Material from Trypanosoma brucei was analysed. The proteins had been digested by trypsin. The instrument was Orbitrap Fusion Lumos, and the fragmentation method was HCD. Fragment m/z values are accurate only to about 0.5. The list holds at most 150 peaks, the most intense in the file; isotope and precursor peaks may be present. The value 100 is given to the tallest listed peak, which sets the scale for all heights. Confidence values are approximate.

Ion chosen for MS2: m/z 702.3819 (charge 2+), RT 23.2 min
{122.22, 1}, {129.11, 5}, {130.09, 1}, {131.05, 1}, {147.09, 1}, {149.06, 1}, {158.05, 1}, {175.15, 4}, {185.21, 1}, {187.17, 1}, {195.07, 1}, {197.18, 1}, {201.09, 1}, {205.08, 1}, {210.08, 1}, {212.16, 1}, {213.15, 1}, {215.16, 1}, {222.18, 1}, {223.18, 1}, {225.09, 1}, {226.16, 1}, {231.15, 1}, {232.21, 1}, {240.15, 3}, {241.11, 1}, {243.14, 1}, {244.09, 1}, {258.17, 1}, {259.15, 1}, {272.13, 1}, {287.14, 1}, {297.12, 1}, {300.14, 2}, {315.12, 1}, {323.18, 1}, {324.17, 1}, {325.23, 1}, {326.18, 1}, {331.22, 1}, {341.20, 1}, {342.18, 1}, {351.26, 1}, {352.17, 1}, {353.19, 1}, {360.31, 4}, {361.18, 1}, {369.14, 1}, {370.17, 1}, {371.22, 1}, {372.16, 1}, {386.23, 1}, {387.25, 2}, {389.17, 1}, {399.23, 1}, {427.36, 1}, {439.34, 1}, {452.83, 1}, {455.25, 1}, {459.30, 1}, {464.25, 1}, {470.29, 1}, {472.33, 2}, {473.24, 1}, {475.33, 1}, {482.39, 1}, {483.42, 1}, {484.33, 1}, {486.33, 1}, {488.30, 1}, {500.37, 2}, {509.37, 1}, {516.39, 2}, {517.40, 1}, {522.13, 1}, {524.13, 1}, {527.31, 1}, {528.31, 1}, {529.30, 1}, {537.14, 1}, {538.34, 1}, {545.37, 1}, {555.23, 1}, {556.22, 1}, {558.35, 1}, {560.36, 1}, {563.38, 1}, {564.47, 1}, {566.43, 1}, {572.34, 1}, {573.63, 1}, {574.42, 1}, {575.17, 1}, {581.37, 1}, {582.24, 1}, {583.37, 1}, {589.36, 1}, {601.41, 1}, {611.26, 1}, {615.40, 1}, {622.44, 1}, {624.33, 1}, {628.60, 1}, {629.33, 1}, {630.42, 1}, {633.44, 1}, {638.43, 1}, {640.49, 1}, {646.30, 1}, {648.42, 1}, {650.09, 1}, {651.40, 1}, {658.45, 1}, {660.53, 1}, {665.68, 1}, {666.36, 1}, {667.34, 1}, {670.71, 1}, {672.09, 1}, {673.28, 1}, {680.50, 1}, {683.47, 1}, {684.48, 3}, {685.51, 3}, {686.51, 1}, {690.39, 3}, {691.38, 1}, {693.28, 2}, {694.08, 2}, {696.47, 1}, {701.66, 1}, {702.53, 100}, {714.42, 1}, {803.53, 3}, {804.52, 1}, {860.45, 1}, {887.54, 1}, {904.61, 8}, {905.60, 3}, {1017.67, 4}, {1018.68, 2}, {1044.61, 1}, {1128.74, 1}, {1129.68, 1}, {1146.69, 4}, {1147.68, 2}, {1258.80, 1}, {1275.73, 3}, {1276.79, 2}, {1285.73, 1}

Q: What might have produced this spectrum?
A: KEEITITNDKGR (99%)

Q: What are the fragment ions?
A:
m/z 175.15: y1
m/z 232.21: y2
m/z 360.31: y3
m/z 475.33: y4
m/z 589.36: y5
m/z 690.39: y6
m/z 803.53: y7
m/z 904.61: y8
m/z 1017.67: y9
m/z 1146.69: y10
m/z 1275.73: y11
m/z 638.43: y11²⁺
m/z 258.17: b2
m/z 387.25: b3
m/z 500.37: b4
m/z 601.41: b5
m/z 714.42: b6
m/z 1044.61: b9
m/z 215.16: y2-NH3
m/z 572.34: y5-NH3
m/z 887.54: y8-NH3
m/z 240.15: b2-H2O
m/z 482.39: b4-H2O
m/z 583.37: b5-H2O
m/z 696.47: b6-H2O
m/z 472.33: a4
m/z 361.18: y3 iso1
m/z 691.38: y6 iso1
m/z 804.52: y7 iso1
m/z 905.60: y8 iso1
m/z 1018.68: y9 iso1
m/z 1147.68: y10 iso1
m/z 1276.79: y11 iso1

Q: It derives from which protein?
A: Glucose-regulated protein 78, putative (Tb11.02.5450, Q384Q5), residues 524 to 535.

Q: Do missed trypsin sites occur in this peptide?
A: Cleavage did not occur after K1 and K10; the total is 2.